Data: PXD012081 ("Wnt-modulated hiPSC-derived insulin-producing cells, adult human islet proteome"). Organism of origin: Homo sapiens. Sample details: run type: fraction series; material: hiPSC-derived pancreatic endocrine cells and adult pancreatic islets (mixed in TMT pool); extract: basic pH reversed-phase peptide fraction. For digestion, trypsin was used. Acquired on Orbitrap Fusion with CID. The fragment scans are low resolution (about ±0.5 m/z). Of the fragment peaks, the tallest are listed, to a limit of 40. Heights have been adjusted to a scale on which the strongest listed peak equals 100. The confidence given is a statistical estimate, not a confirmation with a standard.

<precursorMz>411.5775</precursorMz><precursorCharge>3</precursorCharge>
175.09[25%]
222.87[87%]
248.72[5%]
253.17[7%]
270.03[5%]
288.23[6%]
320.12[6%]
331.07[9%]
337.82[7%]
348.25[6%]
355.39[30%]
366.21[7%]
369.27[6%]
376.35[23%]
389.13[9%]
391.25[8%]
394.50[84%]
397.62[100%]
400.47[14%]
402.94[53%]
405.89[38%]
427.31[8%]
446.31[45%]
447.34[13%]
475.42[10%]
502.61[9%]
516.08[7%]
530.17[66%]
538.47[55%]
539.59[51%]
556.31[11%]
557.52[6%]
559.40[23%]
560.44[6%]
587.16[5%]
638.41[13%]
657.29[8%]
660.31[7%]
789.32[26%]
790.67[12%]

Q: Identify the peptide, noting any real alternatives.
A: [+229.1629]-SEITELRR 85%

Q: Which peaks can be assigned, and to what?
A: 175.09 -> y1 +R | 222.87 -> y3++ +LR | 337.82 -> y5++ +TE | 394.50 -> y6++ +I | 446.31 -> b2 +[+229.1629]-SE | 559.40 -> b3 +I | 660.31 -> b4 +T | 789.32 -> b5 +E | 530.17 -> b7++ +LR | 427.31 -> y3-NH3 | 556.31 -> y4-NH3 | 331.07 -> y2 or b4++ | 405.89 -> parent-H2O+++ | 447.34 -> b2 iso1 | 560.44 -> b3 iso1

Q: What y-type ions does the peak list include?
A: y1, y3, y5 and y6.

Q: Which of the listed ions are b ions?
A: b2, b3, b4, b5 and b7.

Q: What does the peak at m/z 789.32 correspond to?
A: m/z 789.32 is labelled b5, which refers to the first 5 residues (SEITE), charge 1+.